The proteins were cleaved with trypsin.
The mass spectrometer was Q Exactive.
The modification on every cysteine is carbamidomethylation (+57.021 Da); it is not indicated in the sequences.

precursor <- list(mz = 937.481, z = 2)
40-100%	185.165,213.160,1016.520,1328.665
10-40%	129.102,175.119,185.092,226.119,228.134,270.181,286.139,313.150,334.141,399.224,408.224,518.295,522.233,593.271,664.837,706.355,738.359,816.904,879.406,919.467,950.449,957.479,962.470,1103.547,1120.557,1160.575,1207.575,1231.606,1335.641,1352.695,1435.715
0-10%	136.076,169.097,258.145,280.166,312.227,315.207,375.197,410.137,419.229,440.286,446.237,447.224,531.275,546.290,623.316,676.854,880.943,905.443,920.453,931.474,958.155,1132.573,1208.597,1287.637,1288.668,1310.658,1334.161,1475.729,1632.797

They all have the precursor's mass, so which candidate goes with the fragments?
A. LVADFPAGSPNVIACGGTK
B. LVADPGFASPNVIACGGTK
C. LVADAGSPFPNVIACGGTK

A, LVADFPAGSPNVIACGGTK. In terms of matched b and y ions, the counts are 16 for A, 12 for B and 11 for C.

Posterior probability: 0.99
Annotated peaks: 129.102 [y1-18]; 169.097 [internal PA]; 185.092 [internal SP]; 185.165 [a2]; 213.160 [b2]; 226.119 [internal PAG]; 286.139 [internal VAD]; 313.150 [internal PAGS]; 334.141 [internal ADF]; 399.224 [b4]; 518.295 [a5]; 522.233 [y5]; 546.290 [b5]; 593.271 [y6]; 664.837 [y14^2]; 706.355 [y7]; 738.359 [y15^2]; 880.943 [y18^2]; 919.467 [y9]; 1016.520 [y10]; 1103.547 [y11]; 1160.575 [y12]; 1231.606 [y13]; 1310.658 [y14-18]; 1328.665 [y14]; 1475.729 [y15]
Probable second peptide in the scan: AGIPSIGASGIAGDGSDLTSK, charge 2, m/z 937.48; its peaks: 879.406 [y9]; 950.449 [y10]; 1207.575 [y13]; 1335.641 [y15]; 1632.797 [y18]